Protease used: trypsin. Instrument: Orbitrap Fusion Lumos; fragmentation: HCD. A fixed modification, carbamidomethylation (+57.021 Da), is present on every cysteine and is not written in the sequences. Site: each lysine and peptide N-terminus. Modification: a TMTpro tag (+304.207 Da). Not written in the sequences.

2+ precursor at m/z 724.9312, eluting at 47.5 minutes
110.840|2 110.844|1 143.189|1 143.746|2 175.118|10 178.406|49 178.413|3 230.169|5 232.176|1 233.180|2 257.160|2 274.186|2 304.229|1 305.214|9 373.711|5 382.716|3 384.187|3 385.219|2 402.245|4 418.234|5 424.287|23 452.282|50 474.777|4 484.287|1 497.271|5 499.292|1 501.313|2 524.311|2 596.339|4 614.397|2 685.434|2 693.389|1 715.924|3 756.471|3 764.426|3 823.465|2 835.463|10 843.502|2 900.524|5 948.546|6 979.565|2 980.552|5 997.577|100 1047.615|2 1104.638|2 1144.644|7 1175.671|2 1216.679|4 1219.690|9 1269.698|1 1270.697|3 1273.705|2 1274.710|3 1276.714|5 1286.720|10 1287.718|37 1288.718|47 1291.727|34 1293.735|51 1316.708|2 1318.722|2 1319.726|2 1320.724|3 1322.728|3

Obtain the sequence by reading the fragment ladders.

Taking the precursor at m/z 724.9312 with its charge of 2+, we get a neutral mass of 1447.848 Da.

The y-ion series, read from the C-terminus, with a start of 19.018 (water plus a proton):
y1 175.118: +156.100 = R
y2 274.186: +99.068 = V
y? 402.245: +128.059 = perhaps Q, or A + G (order unknown)
y? 501.313: +99.068 = V
y? 614.397: +113.084 = L/I
y? 685.434: +71.037 = A
y? 756.471: +71.037 = A
y? 843.502: +87.031 = S
y? 900.524: +57.022 = G
y? 997.577: +97.053 = P
The last y ion falls 451.28 short of MH+, which corresponds to F with the terminal +304.21

Starting from a proton (1.007), the b series reads from the N-terminus:
b1 452.282: +451.275 = F with the terminal +304.21
b? 693.389: +241.107 = a gap, left open
b? 764.426: +71.037 = A
b? 835.463: +71.037 = A
b? 948.546: +113.083 = L/I
b? 1047.615: +99.069 = V
b? 1104.638: +57.023 = G
b? 1175.671: +71.033 = A
Delta (MH+ - H2O - last b): 255.17 = perhaps R + V (order unknown)

FPGSAALVGAVR, calculated mass 1447.847 Da, is the peptide that was matched. These steps cannot tell L from I.

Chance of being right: 99%
Annotation:
- 175.12: y1
- 274.19: y2
- 402.25: y4
- 501.31: y5
- 614.40: y6
- 685.43: y7
- 756.47: y8
- 843.50: y9
- 900.52: y10
- 997.58: y11
- 499.29: y11++
- 452.28: b1
- 693.39: b4
- 764.43: b5
- 835.46: b6
- 948.55: b7
- 1047.62: b8
- 1104.64: b9
- 1175.67: b10
- 257.16: y2-NH3
- 385.22: y4-NH3
- 484.29: y5-NH3
- 979.57: y11-H2O
- 980.55: y11-NH3
- 424.29: a1
- 715.92: p-H2O++
- 384.19: int(PGSAA)
- 497.27: int(PGSAAL)
- 305.21: intact tag